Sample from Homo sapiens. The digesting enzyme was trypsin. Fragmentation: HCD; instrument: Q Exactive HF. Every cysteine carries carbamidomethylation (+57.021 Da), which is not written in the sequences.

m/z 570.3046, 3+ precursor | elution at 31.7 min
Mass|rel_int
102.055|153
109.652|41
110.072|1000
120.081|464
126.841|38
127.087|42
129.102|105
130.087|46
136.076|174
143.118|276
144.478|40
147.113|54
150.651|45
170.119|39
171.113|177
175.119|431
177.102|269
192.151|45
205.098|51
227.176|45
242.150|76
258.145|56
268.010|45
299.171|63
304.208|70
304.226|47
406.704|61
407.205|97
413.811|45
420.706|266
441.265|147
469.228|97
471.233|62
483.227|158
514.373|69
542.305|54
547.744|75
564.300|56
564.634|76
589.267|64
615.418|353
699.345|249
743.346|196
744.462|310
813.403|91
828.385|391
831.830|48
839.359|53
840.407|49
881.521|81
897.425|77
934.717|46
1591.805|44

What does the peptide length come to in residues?
Residues: 14.

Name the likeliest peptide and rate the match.
1. REQGVEEHETLLLR | 99%

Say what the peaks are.
175.119 y1 +R, 514.373 y4 +LLL, 615.418 y5 +T, 744.462 y6 +E, 881.521 y7 +H, 441.265 y7++, 471.233 b4, 699.345 b6 +VE, 828.385 b7 +E, 483.227 b8++ +H, 547.744 b9++ +E, 589.267 b10-H2O++, 564.300 precursor-H2O+++, 564.634 precursor-NH3+++, 227.176 internal LL, 102.055 immonium E, 110.072 immonium H

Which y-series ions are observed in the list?
y1, y4, y5, y6 and y7.

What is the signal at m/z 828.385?
The signal at m/z 828.385 corresponds to b7, namely the first 7 residues (REQGVEE), charge 1+.

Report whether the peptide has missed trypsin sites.
The sequence shows 1: after R1.

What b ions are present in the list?
b4, b6, b7, b8 and b9.